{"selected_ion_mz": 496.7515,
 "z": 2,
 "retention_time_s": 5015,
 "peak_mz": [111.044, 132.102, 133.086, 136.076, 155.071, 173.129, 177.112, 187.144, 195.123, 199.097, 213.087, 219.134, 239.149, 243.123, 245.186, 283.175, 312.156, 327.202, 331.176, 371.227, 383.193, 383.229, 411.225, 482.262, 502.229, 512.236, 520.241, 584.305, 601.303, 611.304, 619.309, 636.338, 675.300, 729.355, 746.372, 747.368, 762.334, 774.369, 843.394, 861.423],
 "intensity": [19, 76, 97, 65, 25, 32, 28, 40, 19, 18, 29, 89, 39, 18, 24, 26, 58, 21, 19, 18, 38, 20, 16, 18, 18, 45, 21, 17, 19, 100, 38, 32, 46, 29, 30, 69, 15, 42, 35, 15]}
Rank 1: VPDVAEYSL
ID confidence: 99%
PTMs: none; Matched intensity: 48%; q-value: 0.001
Matched peaks:
  132.102 y1
  219.134 y2
  312.156 b3
  411.225 b4
  482.262 b5
  611.304 b6
  774.369 b7
  843.394 b8-H2O
  383.229 a4
  746.372 a7
  383.193 int PDVA
  512.236 int PDVAE
  675.300 int PDVAEY
  136.076 imm Y

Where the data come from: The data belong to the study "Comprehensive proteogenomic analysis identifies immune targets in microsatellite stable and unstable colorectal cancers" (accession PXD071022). The sample is from Homo sapiens. Sample details: material: primary tumor tissue (rectum); clinical group: rectum adenocarcinoma; extract: HLA class I peptides (W6/32 immunoprecipitation). Digestion protocol: none (no protease). The experiment used Orbitrap Ascend as its mass spectrometer.